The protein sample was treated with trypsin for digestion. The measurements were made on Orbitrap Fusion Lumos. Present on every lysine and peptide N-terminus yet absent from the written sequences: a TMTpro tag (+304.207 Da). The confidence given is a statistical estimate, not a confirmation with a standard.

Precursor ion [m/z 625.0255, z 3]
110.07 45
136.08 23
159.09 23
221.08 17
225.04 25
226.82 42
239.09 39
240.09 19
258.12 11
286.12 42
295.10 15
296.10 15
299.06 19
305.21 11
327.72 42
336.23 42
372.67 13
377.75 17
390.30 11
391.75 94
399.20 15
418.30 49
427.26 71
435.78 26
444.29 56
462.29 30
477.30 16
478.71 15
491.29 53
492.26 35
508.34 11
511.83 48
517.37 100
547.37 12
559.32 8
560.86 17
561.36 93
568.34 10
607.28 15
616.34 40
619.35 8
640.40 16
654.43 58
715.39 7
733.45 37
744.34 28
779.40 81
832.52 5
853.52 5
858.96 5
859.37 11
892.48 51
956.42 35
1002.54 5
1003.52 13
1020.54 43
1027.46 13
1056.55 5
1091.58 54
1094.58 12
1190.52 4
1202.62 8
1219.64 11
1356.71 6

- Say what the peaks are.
  y4 444.29
y5 559.32
y6 616.34
y7 779.40
y8 892.48
y9 1020.54
y10 1091.58
y11 1219.64
y12 1356.71
b1 418.30
b2 517.37
b3 654.43
b3++ 327.72
b4++ 391.75
b5 853.52
b5++ 427.26
b6++ 491.29
b10++ 715.39
y9-H2O 1002.54
y9-NH3 1003.52
y11-NH3 1202.62
a1 390.30
p-NH3+++ 619.35
H immonium 110.07
Y immonium 136.08
cleaved tag 305.21

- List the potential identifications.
  1. IVHQAQIYGDAVVR	99%
Further peaks fit a co-eluting peptide: KGEVVWYAPDHDYGPR [z=4] - y4 492.26, y5 607.28, y6 744.34, y7 859.37, y8 956.42, y9 1027.46, y10 1190.52